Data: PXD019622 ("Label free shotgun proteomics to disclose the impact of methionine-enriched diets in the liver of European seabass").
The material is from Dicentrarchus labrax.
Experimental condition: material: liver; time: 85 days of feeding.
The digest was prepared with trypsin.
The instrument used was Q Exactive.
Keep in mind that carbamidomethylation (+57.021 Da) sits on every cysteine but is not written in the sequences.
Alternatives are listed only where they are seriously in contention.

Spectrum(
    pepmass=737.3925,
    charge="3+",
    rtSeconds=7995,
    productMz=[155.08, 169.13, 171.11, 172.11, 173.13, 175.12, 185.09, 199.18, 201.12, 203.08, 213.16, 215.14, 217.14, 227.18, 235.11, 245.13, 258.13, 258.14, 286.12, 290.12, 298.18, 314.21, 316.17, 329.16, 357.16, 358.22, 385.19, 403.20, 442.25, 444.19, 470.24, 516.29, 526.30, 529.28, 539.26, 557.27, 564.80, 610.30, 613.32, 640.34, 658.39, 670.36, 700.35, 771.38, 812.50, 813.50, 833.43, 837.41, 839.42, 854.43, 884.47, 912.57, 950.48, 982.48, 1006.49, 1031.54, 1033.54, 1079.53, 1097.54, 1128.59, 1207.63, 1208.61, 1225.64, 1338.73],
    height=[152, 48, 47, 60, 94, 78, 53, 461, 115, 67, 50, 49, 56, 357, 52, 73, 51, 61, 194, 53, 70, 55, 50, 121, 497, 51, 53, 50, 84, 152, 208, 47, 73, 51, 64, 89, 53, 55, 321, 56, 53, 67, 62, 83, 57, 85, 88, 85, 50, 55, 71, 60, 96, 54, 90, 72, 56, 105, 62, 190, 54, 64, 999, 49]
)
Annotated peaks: 526.30 [y4]; 640.34 [y5]; 771.38 [y6]; 884.47 [y7]; 1031.54 [y8]; 1128.59 [y9]; 564.80 [y9^2]; 1225.64 [y10]; 613.32 [y10^2]; 1338.73 [y11]; 227.18 [b2]; 358.22 [b3]; 516.29 [b5]; 670.36 [b7]; 258.14 [y2-H2O]; 1207.63 [y10-H2O]; 1208.61 [y10-NH3]; 839.42 [y15-NH3^2]; 854.43 [b9-H2O]; 199.18 [a2]; 155.08 [internal-PG]; 185.09 [internal-SP]; 203.08 [internal-MA]; 217.14 [internal-LM-CO]; 245.13 [internal-LM]; 286.12 [internal-PGM]; 290.12 [internal-MAS]; 316.17 [internal-LMA]; 357.16 [internal-PGMA]; 403.20 [internal-LMAS]; 470.24 [internal-PGMAI]; 700.35 [internal-PPFLMN]
Best hit: ILMASPGMAIPPFLMNHLEK
Estimated probability: 0.99
Modifications: none; Chemical formula: C101H164N24O25S3; Mass error: +4.3 ppm; Protein: Sidoreflexin (sfxn1, A0A8C4H7X4); Position in protein: 269-288; Neutral mass: 2209.156 Da; Order taken from the database: A4-S5, P6-G7, M8-A9, H17-K20